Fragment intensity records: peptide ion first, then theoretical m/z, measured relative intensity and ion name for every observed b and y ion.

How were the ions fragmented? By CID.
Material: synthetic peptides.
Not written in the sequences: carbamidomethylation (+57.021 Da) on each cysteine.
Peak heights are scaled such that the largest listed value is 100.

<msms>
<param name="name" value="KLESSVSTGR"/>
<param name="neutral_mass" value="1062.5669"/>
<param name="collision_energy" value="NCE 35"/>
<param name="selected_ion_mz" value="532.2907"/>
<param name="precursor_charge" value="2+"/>
<peak_mz>175.119 232.140 242.186 333.188 371.229 420.220 458.261 468.243 519.289 545.293 606.321 644.361 693.353 731.393 822.395 832.441 889.463 935.479</peak_mz>
<ab>1 1 7 3 8 19 3 2 13 2 18 6 56 2 100 2 1 79</ab>
<ion>"y1" "y2" "b2" "y3" "b3" "y4" "b4" "y9^2" "y5" "b5" "y6" "b6" "y7" "b7" "y8" "b8" "b9" "y9"</ion>
</msms>

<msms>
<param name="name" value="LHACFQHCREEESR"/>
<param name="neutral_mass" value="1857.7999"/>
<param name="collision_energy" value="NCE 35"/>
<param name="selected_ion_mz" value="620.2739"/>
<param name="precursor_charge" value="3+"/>
<peak_mz>251.150 262.151 322.187 391.194 483.209 551.738 689.302 734.814 769.317 799.335 805.380 873.365</peak_mz>
<ab>11 6 2 1 2 2 4 2 19 15 100 2</ab>
<ion>"b2" "y2" "b3" "y3" "y7^2" "y8^2" "y10^2" "b11^2" "y11^2" "b12^2" "y6" "y13^2"</ion>
</msms>

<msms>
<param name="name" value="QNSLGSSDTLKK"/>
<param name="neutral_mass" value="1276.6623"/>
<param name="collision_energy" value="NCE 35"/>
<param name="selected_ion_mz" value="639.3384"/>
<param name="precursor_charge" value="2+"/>
<peak_mz>243.109 275.208 330.141 346.203 389.719 418.230 443.225 474.772 489.340 500.246 518.288 566.286 575.309 587.278 604.366 674.310 691.398 789.337 835.452 890.385 948.536 1003.469 1035.568 1131.564 1149.611</peak_mz>
<ab>5 3 29 2 62 5 26 9 3 2 3 5 28 7 5 2 3 3 100 19 64 3 12 47 100</ab>
<ion>"b2" "y2" "b3" "y6^2" "y7^2" "y8^2" "b4" "y9^2" "y4" "b5" "y10^2" "b11^2" "y11^2" "b6" "y5" "b7" "y6" "b8" "y8" "b9" "y9" "b10" "y10" "b11" "y11"</ion>
</msms>

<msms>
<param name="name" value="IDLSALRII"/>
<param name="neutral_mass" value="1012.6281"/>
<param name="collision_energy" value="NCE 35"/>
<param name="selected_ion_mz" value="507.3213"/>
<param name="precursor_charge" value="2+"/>
<peak_mz>229.118 245.186 336.724 342.202 385.232 393.266 401.287 429.234 441.774 450.779 500.271 514.371 585.408 613.356 672.440 769.457 785.524 882.541 900.551</peak_mz>
<ab>21 17 4 23 15 23 38 100 77 32 28 49 43 17 55 45 47 43 6</ab>
<ion>"b2" "y2" "y6^2" "b3" "b7^2" "y7^2" "y3" "b4" "b8^2" "y8^2" "b5" "y4" "y5" "b6" "y6" "b7" "y7" "b8" "y8"</ion>
</msms>

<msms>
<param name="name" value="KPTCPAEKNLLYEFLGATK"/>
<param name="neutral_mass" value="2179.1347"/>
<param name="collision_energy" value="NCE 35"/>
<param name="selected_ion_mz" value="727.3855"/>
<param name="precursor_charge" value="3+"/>
<peak_mz>226.155 248.160 319.198 327.203 376.219 456.734 464.742 487.233 489.303 513.755 521.284 570.298 584.286 626.840 634.848 636.372 655.323 698.895 708.371 763.417 765.414 772.893 784.366 798.935 846.427 847.462 902.969 912.461 927.477 928.477 931.479 966.998 978.001 1017.522 1026.504 1041.562 1139.588 1154.646 1252.672 1268.688</peak_mz>
<ab>6 3 3 3 9 3 1 10 7 10 3 29 3 56 4 26 13 34 57 4 30 11 29 3 7 16 14 24 21 100 9 9 61 17 51 47 1 14 1 10</ab>
<ion>"b2" "y2" "y3" "b3" "y4" "b8^2" "y8^2" "b4" "y5" "b9^2" "y9^2" "b10^2" "b5" "b11^2" "y11^2" "y6" "b6" "y12^2" "b12^2" "y13^2" "y7" "b13^2" "b7" "y14^2" "b14^2" "y15^2" "b15^2" "b8" "y16^2" "y8" "b16^2" "b17^2" "y17^2" "b18^2" "b9" "y9" "b10" "y10" "b11" "y11"</ion>
</msms>

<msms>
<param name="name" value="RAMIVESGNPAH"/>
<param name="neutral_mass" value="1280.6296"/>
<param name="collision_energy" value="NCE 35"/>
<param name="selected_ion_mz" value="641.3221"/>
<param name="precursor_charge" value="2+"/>
<peak_mz>227.114 324.167 359.186 438.210 472.270 479.742 495.231 528.269 563.271 563.787 571.338 582.263 700.381 711.306 787.413 810.374 844.435 923.458 958.477 1055.530 1125.536 1126.567</peak_mz>
<ab>2 19 1 2 7 3 3 8 1 5 13 13 21 4 5 5 6 2 69 2 4 100</ab>
<ion>"y2" "y3" "b3" "y4" "b4" "b9^2" "y5" "b10^2" "y11^2" "b11^2" "b5" "y6" "b6" "y7" "b7" "y8" "b8" "y9" "b9" "b10" "y11" "b11"</ion>
</msms>

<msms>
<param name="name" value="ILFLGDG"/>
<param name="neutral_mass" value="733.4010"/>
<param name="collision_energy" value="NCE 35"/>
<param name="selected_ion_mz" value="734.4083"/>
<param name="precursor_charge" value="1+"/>
<peak_mz>227.175 248.088 361.172 374.244 487.328 508.240 544.349 621.324 659.376</peak_mz>
<ab>8 2 34 82 47 86 51 6 100</ab>
<ion>"b2" "y3" "y4" "b3" "b4" "y5" "b5" "y6" "b6"</ion>
</msms>

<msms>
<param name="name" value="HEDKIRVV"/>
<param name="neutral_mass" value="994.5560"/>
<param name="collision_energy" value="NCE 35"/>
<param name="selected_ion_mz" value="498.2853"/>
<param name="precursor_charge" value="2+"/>
<peak_mz>267.109 365.235 373.256 382.136 390.212 429.756 439.746 486.340 510.231 614.435 623.315 729.462 779.416 858.504</peak_mz>
<ab>39 4 12 27 21 11 28 21 4 44 2 100 2 41</ab>
<ion>"b2" "y6^2" "y3" "b3" "b6^2" "y7^2" "b7^2" "y4" "b4" "y5" "b5" "y6" "b6" "y7"</ion>
</msms>

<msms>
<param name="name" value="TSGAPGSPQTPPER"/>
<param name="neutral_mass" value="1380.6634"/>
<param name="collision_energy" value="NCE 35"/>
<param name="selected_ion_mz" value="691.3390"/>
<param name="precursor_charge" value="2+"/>
<peak_mz>246.108 317.146 401.214 412.717 498.267 533.270 558.252 568.788 597.299 599.315 783.363 824.426 884.411 911.458 968.480 1065.532 1207.559</peak_mz>
<ab>2 9 1 2 39 100 6 4 9 5 2 27 16 3 3 44 1</ab>
<ion>"b3" "b4" "y3" "y7^2" "y4" "y10^2" "b7" "y11^2" "y12^2" "y5" "b9" "y7" "b10" "y8" "y9" "y10" "b13"</ion>
</msms>

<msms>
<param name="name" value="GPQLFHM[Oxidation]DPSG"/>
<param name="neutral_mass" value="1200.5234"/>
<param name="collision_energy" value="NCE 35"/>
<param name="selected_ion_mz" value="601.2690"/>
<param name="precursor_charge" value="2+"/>
<peak_mz>260.124 283.140 330.126 340.679 375.151 396.224 460.203 471.711 520.237 522.186 524.232 543.293 563.753 572.758 659.245 680.352 806.314 827.387 919.398 942.414 1039.467 1047.456</peak_mz>
<ab>43 6 1 2 5 10 2 5 27 7 6 33 83 12 36 11 37 7 28 100 1 3</ab>
<ion>"y3" "b3" "y6^2" "b6^2" "y4" "b4" "y8^2" "b8^2" "b9^2" "y5" "y9^2" "b5" "b10^2" "y10^2" "y6" "b6" "y7" "b7" "y8" "b8" "b9" "y9"</ion>
</msms>

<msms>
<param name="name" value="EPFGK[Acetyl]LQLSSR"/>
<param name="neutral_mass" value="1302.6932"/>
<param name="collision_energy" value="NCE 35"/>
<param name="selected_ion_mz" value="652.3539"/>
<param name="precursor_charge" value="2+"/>
<peak_mz>262.151 349.183 431.193 437.261 462.267 465.772 521.782 539.306 565.298 587.833 590.326 601.298 703.410 714.382 842.441 873.515 930.537 955.525 1042.557 1077.605</peak_mz>
<ab>18 60 6 1 58 5 2 36 2 5 60 2 100 3 2 6 19 2 3 2</ab>
<ion>"y2" "y3" "b4" "y7^2" "y4" "y8^2" "b9^2" "y9^2" "b10^2" "y10^2" "y5" "b5" "y6" "b6" "b7" "y7" "y8" "b8" "b9" "y9"</ion>
</msms>

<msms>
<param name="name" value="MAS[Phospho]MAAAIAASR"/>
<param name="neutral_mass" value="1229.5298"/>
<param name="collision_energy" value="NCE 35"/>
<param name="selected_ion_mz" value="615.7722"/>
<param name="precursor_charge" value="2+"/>
<peak_mz>175.119 203.085 262.151 294.677 333.188 365.714 370.083 404.225 431.234 501.124 514.733 517.309 550.252 572.161 588.346 643.198 659.383 714.235 730.421 827.319 861.461 898.356 969.393 1028.459 1056.425 1099.497</peak_mz>
<ab>1 4 10 3 29 2 4 78 1 8 1 49 8 12 100 1 83 3 50 6 8 6 7 11 1 1</ab>
<ion>"y1" "b2" "y2" "y6^2" "y3" "y8^2" "b3" "y4" "y9^2" "b4" "y10^2" "y5" "y11^2" "b5" "y6" "b6" "y7" "b7" "y8" "b8" "y9" "b9" "b10" "y10" "b11" "y11"</ion>
</msms>

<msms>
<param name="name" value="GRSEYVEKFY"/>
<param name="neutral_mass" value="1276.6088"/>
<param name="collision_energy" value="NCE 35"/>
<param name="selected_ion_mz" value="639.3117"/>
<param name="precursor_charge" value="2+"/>
<peak_mz>329.150 430.204 457.245 475.241 548.775 586.287 593.268 610.801 685.356 692.336 821.379 848.419 949.474</peak_mz>
<ab>21 5 10 4 100 6 7 2 3 26 43 2 53</ab>
<ion>"y2" "b4" "y3" "b8^2" "b9^2" "y4" "b5" "y9^2" "y5" "b6" "b7" "y6" "b8"</ion>
</msms>